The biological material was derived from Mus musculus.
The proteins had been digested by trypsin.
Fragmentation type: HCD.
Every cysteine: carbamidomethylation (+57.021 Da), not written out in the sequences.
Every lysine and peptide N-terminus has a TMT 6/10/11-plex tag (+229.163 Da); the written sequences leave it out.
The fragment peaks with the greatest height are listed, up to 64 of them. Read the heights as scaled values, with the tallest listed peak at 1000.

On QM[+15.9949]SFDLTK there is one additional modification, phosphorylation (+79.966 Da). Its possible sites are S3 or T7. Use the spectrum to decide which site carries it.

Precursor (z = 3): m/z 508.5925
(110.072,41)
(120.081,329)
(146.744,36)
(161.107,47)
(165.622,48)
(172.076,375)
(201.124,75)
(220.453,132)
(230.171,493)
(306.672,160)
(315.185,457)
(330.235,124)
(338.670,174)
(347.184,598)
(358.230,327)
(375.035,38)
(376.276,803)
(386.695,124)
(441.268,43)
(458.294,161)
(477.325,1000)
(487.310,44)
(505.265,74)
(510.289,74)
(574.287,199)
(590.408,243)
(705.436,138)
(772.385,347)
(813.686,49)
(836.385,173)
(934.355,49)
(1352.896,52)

Site assignment: S3 (QM[+15.9949]S[+79.9663]FDLTK). What is seen for y2 at 477.325, y3 at 590.408 and y4 at 705.436 fits S3 and does not fit T7.

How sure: 99%
Fragment ions:
376.276,y1
477.325,y2
590.408,y3
705.436,y4
358.230,b1
505.265,b2
934.355,b5
441.268,b2-CH4SO
574.287,b3-H3PO4
836.385,b5-H3PO4
330.235,a1
120.081,F immonium
230.171,intact tag